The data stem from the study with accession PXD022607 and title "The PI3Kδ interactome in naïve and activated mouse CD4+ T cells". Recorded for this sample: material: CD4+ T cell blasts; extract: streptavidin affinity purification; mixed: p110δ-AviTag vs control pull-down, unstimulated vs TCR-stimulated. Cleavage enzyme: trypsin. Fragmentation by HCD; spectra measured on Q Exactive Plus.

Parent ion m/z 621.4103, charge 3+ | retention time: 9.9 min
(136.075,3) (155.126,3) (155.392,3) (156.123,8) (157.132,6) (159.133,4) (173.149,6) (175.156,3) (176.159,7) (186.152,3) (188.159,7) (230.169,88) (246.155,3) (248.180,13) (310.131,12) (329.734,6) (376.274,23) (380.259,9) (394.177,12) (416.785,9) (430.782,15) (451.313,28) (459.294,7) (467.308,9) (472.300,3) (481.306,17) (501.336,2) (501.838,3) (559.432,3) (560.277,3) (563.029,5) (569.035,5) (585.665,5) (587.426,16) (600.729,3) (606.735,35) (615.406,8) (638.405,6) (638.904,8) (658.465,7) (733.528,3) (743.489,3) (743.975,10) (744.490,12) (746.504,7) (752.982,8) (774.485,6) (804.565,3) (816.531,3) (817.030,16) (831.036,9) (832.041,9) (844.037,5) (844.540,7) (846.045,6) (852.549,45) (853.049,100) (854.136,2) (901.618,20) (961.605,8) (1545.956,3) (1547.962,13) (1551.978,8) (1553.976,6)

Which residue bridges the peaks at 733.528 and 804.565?
The gap amounts to 71.037; the matching residue is alanine (A) at residue mass 71.037.

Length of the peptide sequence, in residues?
9 residues.

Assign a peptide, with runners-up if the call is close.
(tmt)-K(tmt)ATTTPAK(tmt)K(tmt), 99%

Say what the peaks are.
y1 376.27 | y2 733.53 | y3 804.57 | y4 901.62 | y4++ 451.31 | y5++ 501.84 | y8++ 638.41 | b1 587.43 | b2 658.47 | b2++ 329.73 | b3++ 380.26 | b4++ 430.78 | b5 961.61 | b5++ 481.31 | b8++ 743.98 | b5-H2O++ 472.30 | a1 559.43 | p-H2O+++ 615.41 | whole tag 230.17 | y8++ iso1 638.90